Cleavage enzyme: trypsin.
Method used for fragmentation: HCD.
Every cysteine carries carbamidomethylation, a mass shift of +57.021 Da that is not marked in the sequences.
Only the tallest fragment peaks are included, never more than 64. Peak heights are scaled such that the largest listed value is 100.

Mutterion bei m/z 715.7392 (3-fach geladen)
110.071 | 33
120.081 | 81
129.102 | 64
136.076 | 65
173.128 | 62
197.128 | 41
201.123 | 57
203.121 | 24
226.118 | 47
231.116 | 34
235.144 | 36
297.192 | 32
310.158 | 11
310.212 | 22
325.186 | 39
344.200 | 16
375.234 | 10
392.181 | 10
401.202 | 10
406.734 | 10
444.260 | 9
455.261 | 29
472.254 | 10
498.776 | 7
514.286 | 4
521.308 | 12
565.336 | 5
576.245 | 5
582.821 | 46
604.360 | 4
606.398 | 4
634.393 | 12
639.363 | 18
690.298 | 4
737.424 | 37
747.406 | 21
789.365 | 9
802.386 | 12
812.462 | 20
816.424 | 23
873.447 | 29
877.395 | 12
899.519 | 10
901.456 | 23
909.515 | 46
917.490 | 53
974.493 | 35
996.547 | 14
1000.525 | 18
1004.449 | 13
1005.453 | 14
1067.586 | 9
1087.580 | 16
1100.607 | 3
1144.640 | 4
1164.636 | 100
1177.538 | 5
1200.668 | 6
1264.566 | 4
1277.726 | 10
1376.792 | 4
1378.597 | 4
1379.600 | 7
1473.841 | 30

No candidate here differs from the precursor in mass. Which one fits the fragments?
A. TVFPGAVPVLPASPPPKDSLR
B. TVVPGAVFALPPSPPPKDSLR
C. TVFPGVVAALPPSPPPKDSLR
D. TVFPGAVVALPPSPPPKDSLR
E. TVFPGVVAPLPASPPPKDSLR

Answer: A

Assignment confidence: 99%
Peaks accounted for: 375.234 [y3], 812.462 [y7], 406.734 [y7 2+], 909.515 [y8], 455.261 [y8 2+], 996.547 [y9], 498.776 [y9 2+], 1067.586 [y10], 1164.636 [y11], 582.821 [y11 2+], 1277.726 [y12], 639.363 [y12 2+], 1376.792 [y13], 1473.841 [y14], 737.424 [y14 2+], 899.519 [y18 2+], 201.123 [b2], 472.254 [y4-H2O], 173.128 [a2], 197.128 [int. VP], 226.118 [int. PGA], 310.212 [int. PVL], 325.186 [int. PGAV], 344.200 [int. VFP], 521.308 [int. PGAVPV], 565.336 [int. PVLPAS], 120.081 [imm(F)]